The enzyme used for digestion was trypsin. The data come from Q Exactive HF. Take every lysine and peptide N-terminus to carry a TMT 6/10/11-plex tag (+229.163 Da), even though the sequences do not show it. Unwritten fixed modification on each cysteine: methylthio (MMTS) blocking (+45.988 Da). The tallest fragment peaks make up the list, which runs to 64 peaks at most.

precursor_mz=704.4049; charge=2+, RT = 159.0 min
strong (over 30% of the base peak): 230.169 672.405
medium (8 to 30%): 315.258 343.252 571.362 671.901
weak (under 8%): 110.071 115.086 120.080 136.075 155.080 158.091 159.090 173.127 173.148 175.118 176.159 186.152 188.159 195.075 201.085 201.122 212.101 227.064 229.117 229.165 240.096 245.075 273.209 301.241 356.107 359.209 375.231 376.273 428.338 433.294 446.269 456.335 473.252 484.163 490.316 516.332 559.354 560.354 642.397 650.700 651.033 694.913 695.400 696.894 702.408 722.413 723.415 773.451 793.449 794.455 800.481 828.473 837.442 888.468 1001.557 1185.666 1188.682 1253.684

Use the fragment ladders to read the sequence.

Precursor neutral mass is 1406.795 Da (m/z 704.4049, charge state 2+).

y ladder as read from the C-terminus, with water plus a proton (19.018) as the base:
y1 376.273: +357.255 = K(+229.16)
y2 433.294: +57.021 = G
y? 837.442: +404.148 = an unassigned stretch
Subtracting the last y ion from MH+: 570.36 = an unassigned stretch

The b series is read from the N-terminus and starts from a proton (1.007):
b1 343.252: +342.245 = L/I with the terminal +229.16
b2 456.335: +113.083 = L/I
b3 571.362: +115.027 = D
b4 642.397: +71.035 = A
b5 828.473: +186.076 = W
From the final b ion to the full peptide (MH+, water subtracted): 561.32 = an unassigned stretch

The complement of y 433.294 lies 147.04 from b 828.473: M(+15.99)

The spectrum matches LIDAWM(ox)GK, whose calculated mass is 1406.800 Da. Telling L from I takes more than these masses.

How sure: 99%
Peak assignments: 672.405 = precursor-CH4SO^2 | 230.169 = whole tag | 571.362 = b3 | 343.252 = b1 | 315.258 = a1 | 376.273 = y1 | 456.335 = b2 | 800.481 = a5 | 516.332 = y3-CH4SO | 433.294 = y2 | 642.397 = b4 | 837.442 = y5 | 702.408 = y4-CH4SO | 1001.557 = y7-CH4SO | 159.090 = W immonium | 828.473 = b5 | 888.468 = y6-CH4SO | 695.400 = precursor-H2O^2 | 428.338 = a2